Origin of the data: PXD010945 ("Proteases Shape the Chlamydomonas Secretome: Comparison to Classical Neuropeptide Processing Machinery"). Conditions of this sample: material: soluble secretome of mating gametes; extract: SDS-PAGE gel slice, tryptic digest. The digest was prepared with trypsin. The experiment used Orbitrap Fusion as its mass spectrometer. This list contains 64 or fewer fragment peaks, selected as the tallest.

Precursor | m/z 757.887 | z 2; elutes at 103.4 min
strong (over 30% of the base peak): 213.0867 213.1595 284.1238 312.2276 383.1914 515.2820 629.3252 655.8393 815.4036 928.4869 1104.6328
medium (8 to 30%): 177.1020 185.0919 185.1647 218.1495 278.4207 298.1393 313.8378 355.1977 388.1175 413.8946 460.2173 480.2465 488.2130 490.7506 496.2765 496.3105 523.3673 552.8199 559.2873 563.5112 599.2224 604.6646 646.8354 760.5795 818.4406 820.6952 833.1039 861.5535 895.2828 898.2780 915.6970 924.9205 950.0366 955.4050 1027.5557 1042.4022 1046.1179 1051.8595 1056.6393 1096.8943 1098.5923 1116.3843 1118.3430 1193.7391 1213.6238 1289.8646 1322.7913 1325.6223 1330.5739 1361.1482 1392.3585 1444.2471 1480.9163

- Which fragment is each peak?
  218.15 = y(2) +AK, 515.28 = y(5) +PAE, 629.33 = y(6) +N, 815.40 = y(7) +W, 928.49 = y(8) +L, 1027.56 = y(9) +V, 1098.59 = y(10) +A, 1213.62 = y(11) +D, 655.84 = y(12)²⁺ +P, 488.21 = b(5), 646.84 = y(12)-H2O²⁺, 177.10 = a(2), 460.22 = a(5), 284.12 = internal PDA, 298.14 = internal PAE, 383.19 = internal PDAV, 496.28 = internal PDAVL

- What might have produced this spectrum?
  GFPDAVLWNPAEAK
Probability correct: 0.99
Alternatives: -

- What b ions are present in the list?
  b5.

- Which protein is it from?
  glucose-6-phosphate 1-epimerase (CHLRE_07g347100v5, A8ITZ0), residues 218 to 231.

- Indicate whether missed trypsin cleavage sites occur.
  The peptide contains none.

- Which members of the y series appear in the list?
  y2, y5, y6, y7, y8, y9, y10, y11 and y12.